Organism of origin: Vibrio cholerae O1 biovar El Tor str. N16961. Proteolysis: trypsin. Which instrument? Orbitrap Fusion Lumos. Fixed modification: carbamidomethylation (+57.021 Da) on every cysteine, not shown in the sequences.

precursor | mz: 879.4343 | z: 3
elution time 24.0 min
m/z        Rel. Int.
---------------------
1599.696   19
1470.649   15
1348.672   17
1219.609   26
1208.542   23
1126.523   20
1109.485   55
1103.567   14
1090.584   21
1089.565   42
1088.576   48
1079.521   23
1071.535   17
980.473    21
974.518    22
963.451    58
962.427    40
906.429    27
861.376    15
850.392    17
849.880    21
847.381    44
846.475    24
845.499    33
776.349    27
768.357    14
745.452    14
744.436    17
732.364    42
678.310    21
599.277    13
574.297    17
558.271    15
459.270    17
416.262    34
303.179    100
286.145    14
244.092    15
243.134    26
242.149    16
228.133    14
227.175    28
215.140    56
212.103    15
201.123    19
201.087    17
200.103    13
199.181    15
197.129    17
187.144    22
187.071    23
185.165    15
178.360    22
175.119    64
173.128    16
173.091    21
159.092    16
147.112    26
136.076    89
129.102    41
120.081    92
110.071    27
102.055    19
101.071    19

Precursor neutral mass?
Neutral mass = 3 × (m/z − 1.00728) = 2635.281 Da.

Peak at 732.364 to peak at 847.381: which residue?
Gap: 115.017 | Match: aspartate (D) | Residue mass: 115.027

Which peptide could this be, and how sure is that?
IENNQLILVEDFVFDDGEKDQR
Match probability: 0.99

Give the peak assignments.
101.071 = immonium Q, 102.055 = immonium E, 120.081 = immonium F, 175.119 = y1, 215.140 = a2, 243.134 = b2, 303.179 = y2, 599.277 = b5, 678.310 = y11^2, 732.364 = y6, 847.381 = y7, 849.880 = y14^2, 906.429 = y15^2, 962.427 = y8, 1109.485 = y9, 1208.542 = y10, 1470.649 = y12, 1599.696 = y13
Apparently also in the isolation window: NANDGISIAQTAEGAMNETTNILQR, 3+, precursor 878.10. Ions: 416.262 = y3, 744.436 = y6, 1088.576 = y9, 1219.609 = y10